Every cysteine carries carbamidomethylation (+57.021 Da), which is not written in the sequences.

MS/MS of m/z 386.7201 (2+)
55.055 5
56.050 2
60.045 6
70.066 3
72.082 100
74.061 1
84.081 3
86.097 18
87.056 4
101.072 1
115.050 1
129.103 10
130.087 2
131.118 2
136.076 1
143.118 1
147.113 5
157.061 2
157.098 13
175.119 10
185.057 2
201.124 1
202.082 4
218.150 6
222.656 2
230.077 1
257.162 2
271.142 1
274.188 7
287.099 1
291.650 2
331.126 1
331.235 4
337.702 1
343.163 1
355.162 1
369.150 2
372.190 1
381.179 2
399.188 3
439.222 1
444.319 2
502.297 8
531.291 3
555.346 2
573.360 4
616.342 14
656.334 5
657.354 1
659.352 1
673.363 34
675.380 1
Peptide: VGNDIVR, probability 0.80; or VGNDLVR, probability 0.15
Peak annotations (best match): 175.12 = y1, 274.19 = y2, 502.30 = y4, 616.34 = y5, 673.36 = y6, 157.10 = b2, 271.14 = b3, 257.16 = y2-NH3, 656.33 = y6-NH3, 129.10 = a2, 202.08 = int(ND-CO), 230.08 = int(ND), 287.10 = int(GND), 343.16 = int(NDI), 72.08 = imm. V, 86.10 = imm. L/I, 87.06 = imm. N

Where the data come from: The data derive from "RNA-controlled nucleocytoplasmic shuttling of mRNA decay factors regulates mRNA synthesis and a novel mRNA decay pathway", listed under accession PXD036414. Taxon: Saccharomyces cerevisiae. Recorded for this sample: treatment: anti-FLAG pull-down (bait Xrn1-FLAG); extract: SDS-PAGE in-gel tryptic digest. Proteins were cut into peptides with trypsin. Instrument and fragmentation method: Q Exactive, HCD.